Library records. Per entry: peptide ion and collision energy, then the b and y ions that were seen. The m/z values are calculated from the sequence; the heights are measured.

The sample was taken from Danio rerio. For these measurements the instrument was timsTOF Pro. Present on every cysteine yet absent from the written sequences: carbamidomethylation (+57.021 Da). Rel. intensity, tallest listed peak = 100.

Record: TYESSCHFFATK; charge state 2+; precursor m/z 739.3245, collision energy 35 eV
248.1605 57 y2
265.1183 88 b2
319.1976 85 y3
394.1609 83 b3
466.2660 43 y4
481.1929 42 b4
568.2249 15 b5
613.3344 88 y5
728.2556 32 b6
750.3933 15 y6
865.3145 40 b7
910.4240 50 y7
997.4560 17 y8
1012.3829 68 b8
1084.4880 100 y9
1159.4513 37 b9
1213.5306 77 y10
1230.4884 15 b10

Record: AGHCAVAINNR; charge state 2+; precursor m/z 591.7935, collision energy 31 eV
266.1248 25 b3
403.2048 31 y3
426.1554 42 b4
497.1925 100 b5
516.2889 64 y4
587.3260 18 y5
596.2609 28 b6
667.2980 14 b7
686.3944 37 y6
757.4315 53 y7
780.3821 41 b8
917.4622 51 y8

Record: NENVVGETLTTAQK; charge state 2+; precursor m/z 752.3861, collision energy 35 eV
244.0928 61 b2
275.1714 19 y2
346.2085 36 y3
358.1357 100 b3
447.2562 24 y4
457.2041 73 b4
548.3038 31 y5
556.2725 39 b5
613.2940 8 b6
661.3879 32 y6
742.3366 32 b7
762.4356 19 y7
843.3843 11 b8
891.4782 8 y8
948.4996 27 y9
1047.5681 8 y10
1057.5160 27 b10
1146.6365 8 y11
1260.6794 18 y12

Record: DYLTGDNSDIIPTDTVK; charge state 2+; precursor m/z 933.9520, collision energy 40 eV
279.0975 30 b2
347.2289 54 y3
392.1816 63 b3
462.2558 11 y4
493.2293 46 b4
563.3035 38 y5
660.3563 100 y6
665.2777 18 b6
773.4404 11 y7
779.3206 10 b7
866.3527 52 b8
1207.5477 36 b11
1374.6747 25 y13

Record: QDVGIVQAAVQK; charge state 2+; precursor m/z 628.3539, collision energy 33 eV
244.0928 38 b2
275.1714 43 y2
343.1612 70 b3
374.2398 60 y3
400.1827 39 b4
445.2769 26 y4
513.2667 10 b5
516.3140 100 y5
612.3351 48 b6
644.3726 27 y6
743.4410 28 y7
811.4308 23 b8
856.5251 28 y8
882.4680 23 b9
913.5466 29 y9
1012.6149 9 y10